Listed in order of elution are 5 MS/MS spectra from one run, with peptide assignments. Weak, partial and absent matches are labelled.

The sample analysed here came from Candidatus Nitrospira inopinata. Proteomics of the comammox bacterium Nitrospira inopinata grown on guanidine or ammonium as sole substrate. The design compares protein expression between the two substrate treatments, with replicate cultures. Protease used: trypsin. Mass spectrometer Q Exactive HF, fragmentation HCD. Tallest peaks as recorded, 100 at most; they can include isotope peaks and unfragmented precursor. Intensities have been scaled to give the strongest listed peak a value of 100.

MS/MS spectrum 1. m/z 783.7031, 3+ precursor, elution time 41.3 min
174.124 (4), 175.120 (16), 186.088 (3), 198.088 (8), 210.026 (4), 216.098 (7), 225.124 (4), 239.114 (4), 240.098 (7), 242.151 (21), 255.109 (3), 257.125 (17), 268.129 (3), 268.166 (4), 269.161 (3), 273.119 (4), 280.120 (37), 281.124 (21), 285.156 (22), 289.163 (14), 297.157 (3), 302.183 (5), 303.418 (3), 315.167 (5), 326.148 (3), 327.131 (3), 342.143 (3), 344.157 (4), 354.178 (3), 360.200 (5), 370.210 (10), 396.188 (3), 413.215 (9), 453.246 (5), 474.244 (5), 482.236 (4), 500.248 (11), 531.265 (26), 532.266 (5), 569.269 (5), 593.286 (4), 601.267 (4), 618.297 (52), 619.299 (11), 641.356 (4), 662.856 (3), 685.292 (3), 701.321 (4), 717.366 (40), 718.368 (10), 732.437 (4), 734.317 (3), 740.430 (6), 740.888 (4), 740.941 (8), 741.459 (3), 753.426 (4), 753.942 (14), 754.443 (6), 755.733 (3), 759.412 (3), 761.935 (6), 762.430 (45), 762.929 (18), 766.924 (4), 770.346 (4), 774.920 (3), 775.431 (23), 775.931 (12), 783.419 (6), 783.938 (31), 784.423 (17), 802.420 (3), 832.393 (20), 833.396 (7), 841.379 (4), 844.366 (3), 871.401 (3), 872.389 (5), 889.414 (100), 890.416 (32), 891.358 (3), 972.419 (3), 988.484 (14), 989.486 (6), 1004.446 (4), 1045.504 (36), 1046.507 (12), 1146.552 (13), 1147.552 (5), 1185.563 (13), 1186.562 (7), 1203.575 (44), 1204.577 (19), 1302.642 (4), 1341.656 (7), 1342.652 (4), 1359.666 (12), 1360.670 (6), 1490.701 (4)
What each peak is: 175.120 [y(1) +R]; 289.163 [y(2) +N]; 360.200 [y(3) +A]; 474.244 [y(4) +N]; 531.265 [y(5) +G]; 618.297 [y(6) +S]; 717.366 [y(7) +V]; 832.393 [y(8) +D]; 889.414 [y(9) +G]; 988.484 [y(10) +V]; 1045.504 [y(11) +G]; 1146.552 [y(12) +T]; 1203.575 [y(13) +G]; 1302.642 [y(14) +V]; 1359.666 [y(15) +G]; 1490.701 [y(16) +M]; 285.156 [b(2) +(+43.01)-LQ]; 413.215 [b(3) +Q]; 500.248 [b(4) +S]; 701.321 [b(7) +SGG]; 601.267 [y(6)-17]; 871.401 [y(9)-18]; 872.389 [y(9)-17]; 1185.563 [y(13)-18]; 593.286 [y(13)-18^2]; 1341.656 [y(15)-18]; 268.129 [b(2)-17]; 396.188 [b(3)-17]; 482.236 [b(4)-18]; 569.269 [b(5)-18]; 770.346 [b(8)-18]; 841.379 [b(9)-18]; 972.419 [b(10)-18]; 186.088 [internal NA]; 198.088 [internal QS-18]; 216.098 [internal QS]; 257.125 [internal QQ]; 273.119 [internal GGSA]; 315.167 [internal GVGT]; 326.148 [internal QQS-18]; 344.157 [internal QQS]; 532.266 [y(5) iso1]; 619.299 [y(6) iso1]; 718.368 [y(7) iso1]; 833.396 [y(8) iso1]; 890.416 [y(9) iso1]; 989.486 [y(10) iso1]; 1046.507 [y(11) iso1]; 1147.552 [y(12) iso1]; 1186.562 [y(13)-18 iso1]; 1204.577 [y(13) iso1]; 1342.652 [y(15)-18 iso1]; 1360.670 [y(15) iso1]
Hits: {"(+43.01)-LQQSSGGSAMGVGTGVGDVSGNANR": "likely"}

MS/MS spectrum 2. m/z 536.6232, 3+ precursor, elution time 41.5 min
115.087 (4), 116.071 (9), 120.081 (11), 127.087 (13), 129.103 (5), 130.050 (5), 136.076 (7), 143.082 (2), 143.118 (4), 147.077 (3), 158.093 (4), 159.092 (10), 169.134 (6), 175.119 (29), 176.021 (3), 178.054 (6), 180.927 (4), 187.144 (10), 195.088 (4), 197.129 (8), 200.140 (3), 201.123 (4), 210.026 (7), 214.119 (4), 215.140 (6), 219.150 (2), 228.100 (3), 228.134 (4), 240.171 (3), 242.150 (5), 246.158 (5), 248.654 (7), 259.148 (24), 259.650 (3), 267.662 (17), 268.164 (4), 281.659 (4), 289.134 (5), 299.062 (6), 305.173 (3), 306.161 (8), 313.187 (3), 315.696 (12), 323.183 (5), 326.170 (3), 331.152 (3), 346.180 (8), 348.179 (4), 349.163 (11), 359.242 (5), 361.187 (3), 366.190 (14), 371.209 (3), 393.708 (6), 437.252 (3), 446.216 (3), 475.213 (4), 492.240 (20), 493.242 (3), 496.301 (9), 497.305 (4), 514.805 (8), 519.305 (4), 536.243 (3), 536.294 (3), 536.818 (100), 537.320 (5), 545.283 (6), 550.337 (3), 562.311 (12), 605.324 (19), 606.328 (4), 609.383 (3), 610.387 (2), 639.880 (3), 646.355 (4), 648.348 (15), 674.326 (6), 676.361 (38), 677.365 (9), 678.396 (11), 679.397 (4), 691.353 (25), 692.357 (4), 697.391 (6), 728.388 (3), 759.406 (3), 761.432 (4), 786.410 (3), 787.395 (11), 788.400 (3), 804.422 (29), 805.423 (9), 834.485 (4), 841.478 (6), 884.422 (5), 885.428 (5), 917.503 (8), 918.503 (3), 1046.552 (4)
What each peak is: 175.119 [y(1) +R]; 306.161 [y(2) +M]; 492.240 [y(3) +W]; 605.324 [y(4) +L]; 676.361 [y(5) +A]; 804.422 [y(6) +Q]; 917.503 [y(7) +I]; 1046.552 [y(8) +E]; 195.088 [b(2) +HG]; 366.190 [b(3) +K(+43.01)]; 562.311 [b(5) +PV]; 281.659 [b(5)^2]; 691.353 [b(6) +E]; 346.180 [b(6)^2]; 158.093 [y(1)-17]; 289.134 [y(2)-17]; 475.213 [y(3)-17]; 787.395 [y(6)-17]; 348.179 [b(3)-18]; 349.163 [b(3)-17]; 446.216 [b(4)-17]; 545.283 [b(5)-17]; 674.326 [b(6)-17]; 169.134 [internal PV-28]; 197.129 [internal PV]; 242.150 [internal IQ]; 313.187 [internal IQA]; 326.170 [internal PVE]; 371.209 [internal ALW]; 159.092 [imm(W)]; 493.242 [y(3) iso1]; 606.328 [y(4) iso1]; 677.365 [y(5) iso1]; 692.357 [b(6) iso1]; 788.400 [y(6)-17 iso1]; 805.423 [y(6) iso1]; 918.503 [y(7) iso1]
Hits: {"HGK(+43.01)PVEIQALWMR": "very likely"}
Calculated mass: 1606.8402 Da | Share of listed intensity explained: 44% | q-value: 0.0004

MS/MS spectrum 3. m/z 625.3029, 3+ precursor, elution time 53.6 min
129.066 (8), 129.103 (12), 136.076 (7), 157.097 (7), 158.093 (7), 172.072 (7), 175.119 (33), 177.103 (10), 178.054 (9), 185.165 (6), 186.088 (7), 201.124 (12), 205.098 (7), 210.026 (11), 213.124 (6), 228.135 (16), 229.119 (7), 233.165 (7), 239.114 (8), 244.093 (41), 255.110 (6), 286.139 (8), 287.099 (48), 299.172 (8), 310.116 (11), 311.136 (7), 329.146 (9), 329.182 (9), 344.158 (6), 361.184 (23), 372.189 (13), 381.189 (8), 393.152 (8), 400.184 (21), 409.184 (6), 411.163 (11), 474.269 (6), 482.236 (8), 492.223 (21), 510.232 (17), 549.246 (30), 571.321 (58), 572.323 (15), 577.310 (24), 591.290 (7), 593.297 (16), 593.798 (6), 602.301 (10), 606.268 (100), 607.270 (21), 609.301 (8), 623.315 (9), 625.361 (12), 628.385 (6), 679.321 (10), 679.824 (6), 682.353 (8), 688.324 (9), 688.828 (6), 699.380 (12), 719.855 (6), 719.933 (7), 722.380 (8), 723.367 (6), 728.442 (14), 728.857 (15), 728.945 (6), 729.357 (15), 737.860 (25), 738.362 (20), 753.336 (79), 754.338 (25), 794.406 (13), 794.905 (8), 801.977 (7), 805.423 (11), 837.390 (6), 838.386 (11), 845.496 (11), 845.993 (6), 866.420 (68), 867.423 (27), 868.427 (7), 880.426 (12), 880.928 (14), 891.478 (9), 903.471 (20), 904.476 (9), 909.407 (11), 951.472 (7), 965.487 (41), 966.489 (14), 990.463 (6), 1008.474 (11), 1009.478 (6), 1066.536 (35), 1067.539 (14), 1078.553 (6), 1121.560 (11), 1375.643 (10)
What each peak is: 175.119 [y(1) +R]; 361.184 [y(3) +GE]; 492.223 [y(4) +M]; 549.246 [y(5) +G]; 606.268 [y(6) +G]; 753.336 [y(7) +F]; 866.420 [y(8) +L]; 965.487 [y(9) +V]; 1066.536 [y(10) +T]; 602.301 [y(11)^2 +H]; 1375.643 [y(13) +GD]; 688.324 [y(13)^2]; 737.860 [y(14)^2 +V]; 794.406 [y(15)^2 +I]; 880.426 [y(17)^2 +GD]; 172.072 [b(2) +(+43.01)-AG]; 287.099 [b(3) +D]; 400.184 [b(4) +I]; 909.407 [b(9)]; 1008.474 [b(10) +V]; 1121.560 [b(11) +L]; 158.093 [y(1)-17]; 344.158 [y(3)-17]; 593.297 [y(11)-18^2]; 679.321 [y(13)-18^2]; 728.857 [y(14)-18^2]; 990.463 [b(10)-18]; 372.189 [a(4)]; 129.103 [internal VG-28]; 157.097 [internal VG]; 177.103 [internal FG-28]; 201.124 [internal TV]; 205.098 [internal FG]; 229.119 [internal DI]; 239.114 [internal HT]; 286.139 [internal GDI]; 310.116 [internal GDH]; 409.184 [internal VGDH]; 411.163 [internal GDHT]; 593.798 [y(11)-18^2 iso1]; 607.270 [y(6) iso1]; 679.824 [y(13)-18^2 iso1]; 688.828 [y(13)^2 iso1]; 729.357 [y(14)-18^2 iso1]; 738.362 [y(14)^2 iso1]; 754.338 [y(7) iso1]; 794.905 [y(15)^2 iso1]; 867.423 [y(8) iso1]; 868.427 [y(8) iso2]; 880.928 [y(17)^2 iso1]; 966.489 [y(9) iso1]; 1009.478 [b(10) iso1]; 1067.539 [y(10) iso1]
Hits: {"(+43.01)-AGDIVGDHTVLFGGMGER": "very likely"}
Calculated mass: 1872.8788 Da | Share of listed intensity explained: 66% | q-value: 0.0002

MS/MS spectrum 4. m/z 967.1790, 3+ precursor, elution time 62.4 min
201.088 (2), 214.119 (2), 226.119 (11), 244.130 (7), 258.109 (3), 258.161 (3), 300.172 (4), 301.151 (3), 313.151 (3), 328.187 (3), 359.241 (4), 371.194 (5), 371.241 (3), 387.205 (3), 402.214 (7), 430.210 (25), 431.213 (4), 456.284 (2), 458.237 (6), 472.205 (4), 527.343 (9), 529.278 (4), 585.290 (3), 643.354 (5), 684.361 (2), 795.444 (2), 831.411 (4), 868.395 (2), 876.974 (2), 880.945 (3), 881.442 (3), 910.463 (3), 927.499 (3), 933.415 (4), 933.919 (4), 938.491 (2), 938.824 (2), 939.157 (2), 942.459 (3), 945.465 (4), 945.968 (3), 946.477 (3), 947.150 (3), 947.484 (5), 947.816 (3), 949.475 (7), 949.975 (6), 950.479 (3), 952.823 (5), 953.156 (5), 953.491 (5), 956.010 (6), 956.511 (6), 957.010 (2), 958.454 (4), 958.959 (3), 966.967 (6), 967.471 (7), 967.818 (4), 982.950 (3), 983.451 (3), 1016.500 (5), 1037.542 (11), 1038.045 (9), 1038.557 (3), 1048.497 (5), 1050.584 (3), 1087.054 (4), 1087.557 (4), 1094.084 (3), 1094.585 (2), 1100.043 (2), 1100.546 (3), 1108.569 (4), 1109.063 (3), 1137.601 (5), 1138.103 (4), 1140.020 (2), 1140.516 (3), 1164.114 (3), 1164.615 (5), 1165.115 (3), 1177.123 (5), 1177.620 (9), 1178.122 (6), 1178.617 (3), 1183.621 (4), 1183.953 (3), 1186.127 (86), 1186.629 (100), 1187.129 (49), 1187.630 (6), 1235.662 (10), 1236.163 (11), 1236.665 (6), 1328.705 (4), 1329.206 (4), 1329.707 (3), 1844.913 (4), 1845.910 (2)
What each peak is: 371.241 [y(3) +PVR]; 527.343 [y(4) +R]; 1050.584 [y(9)]; 795.444 [y(14)^2]; 876.974 [y(15)^2 +Y]; 927.499 [y(16)^2 +T]; 956.010 [y(17)^2 +G]; 1037.542 [y(18)^2 +Y]; 1094.084 [y(19)^2 +I]; 1137.601 [y(20)^2 +S]; 1186.127 [y(21)^2 +P]; 1235.662 [y(22)^2 +V]; 1328.705 [y(23)^2 +W]; 244.130 [b(2) +(+43.01)-SI]; 430.210 [b(3) +W]; 529.278 [b(4) +V]; 1177.123 [y(21)-18^2]; 1177.620 [y(21)-17^2]; 226.119 [b(2)-18]; 402.214 [a(3)]; 300.172 [internal IW]; 431.213 [b(3) iso1]; 956.511 [y(17)^2 iso1]; 957.010 [y(17)^2 iso2]; 1038.045 [y(18)^2 iso1]; 1094.585 [y(19)^2 iso1]; 1138.103 [y(20)^2 iso1]; 1178.122 [y(21)-17^2 iso1]; 1178.617 [y(21)-17^2 iso2]; 1186.629 [y(21)^2 iso1]; 1187.129 [y(21)^2 iso2]; 1187.630 [y(21)^2 iso3]; 1236.163 [y(22)^2 iso1]; 1236.665 [y(22)^2 iso2]; 1329.206 [y(23)^2 iso1]; 1329.707 [y(23)^2 iso2]
Hits: {"(+43.01)-SIWVPSIYGTYVITPEHLTGDRPVR": "very likely"}
Calculated mass: 2898.5028 Da | Share of listed intensity explained: 66% | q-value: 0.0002

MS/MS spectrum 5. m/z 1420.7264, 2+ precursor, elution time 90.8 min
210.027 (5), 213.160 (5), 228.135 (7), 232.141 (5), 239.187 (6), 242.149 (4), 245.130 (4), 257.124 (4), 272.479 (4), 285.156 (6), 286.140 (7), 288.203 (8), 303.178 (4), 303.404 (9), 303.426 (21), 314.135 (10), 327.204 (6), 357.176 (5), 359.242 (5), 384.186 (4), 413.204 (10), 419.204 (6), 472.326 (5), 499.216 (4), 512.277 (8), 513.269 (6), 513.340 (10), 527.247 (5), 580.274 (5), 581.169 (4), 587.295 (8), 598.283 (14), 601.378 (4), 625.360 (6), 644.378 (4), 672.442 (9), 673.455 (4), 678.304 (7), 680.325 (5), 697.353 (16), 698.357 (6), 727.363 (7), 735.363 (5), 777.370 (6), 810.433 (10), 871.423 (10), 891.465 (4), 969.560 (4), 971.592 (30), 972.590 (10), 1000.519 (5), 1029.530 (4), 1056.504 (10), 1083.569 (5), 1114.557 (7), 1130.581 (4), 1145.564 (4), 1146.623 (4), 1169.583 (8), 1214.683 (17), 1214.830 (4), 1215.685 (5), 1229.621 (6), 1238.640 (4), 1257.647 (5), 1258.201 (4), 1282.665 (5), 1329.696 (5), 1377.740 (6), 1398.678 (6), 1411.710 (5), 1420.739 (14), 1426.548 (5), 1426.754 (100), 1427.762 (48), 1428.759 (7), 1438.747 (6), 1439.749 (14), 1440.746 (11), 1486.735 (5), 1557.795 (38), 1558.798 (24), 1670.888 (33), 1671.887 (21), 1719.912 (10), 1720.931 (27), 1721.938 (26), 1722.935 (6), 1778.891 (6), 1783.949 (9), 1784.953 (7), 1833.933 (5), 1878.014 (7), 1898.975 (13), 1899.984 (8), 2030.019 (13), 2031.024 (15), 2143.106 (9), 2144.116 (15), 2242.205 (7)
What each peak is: 288.203 [y(2) +LR]; 359.242 [y(3) +A]; 472.326 [y(4) +L]; 672.442 [y(6) +SI]; 971.592 [y(9) +GLE]; 1214.683 [y(11) +QD]; 1329.696 [y(12) +D]; 1426.754 [y(13) +P]; 1557.795 [y(14) +M]; 1670.888 [y(15) +L]; 1783.949 [y(16) +I]; 1898.975 [y(17) +D]; 2030.019 [y(18) +M]; 2143.106 [y(19) +L]; 2242.205 [y(20) +V]; 384.186 [b(4)]; 499.216 [b(5) +D]; 598.283 [b(6) +V]; 697.353 [b(7) +V]; 810.433 [b(8) +L]; 1056.504 [b(10) +MD]; 1169.583 [b(11) +I]; 1282.665 [b(12) +L]; 580.274 [b(6)-18]; 680.325 [b(7)-17]; 1411.710 [parent-17^2]; 213.160 [internal VL]; 245.130 [internal LM]; 286.140 [internal DGL]; 314.135 [internal PTD]; 413.204 [internal PTDV]; 625.360 [internal PTDVVL]; 698.357 [b(7) iso1]; 972.590 [y(9) iso1]; 1215.685 [y(11) iso1]; 1427.762 [y(13) iso1]; 1428.759 [y(13) iso2]; 1558.798 [y(14) iso1]; 1671.887 [y(15) iso1]; 1784.953 [y(16) iso1]; 1899.984 [y(17) iso1]; 2031.024 [y(18) iso1]; 2144.116 [y(19) iso1]
Hits: {"ANPTDVVLMDILMPDQDGLESILALR selected as M+1": "very likely"}
Calculated mass: 2838.4507 Da | Share of listed intensity explained: 60% | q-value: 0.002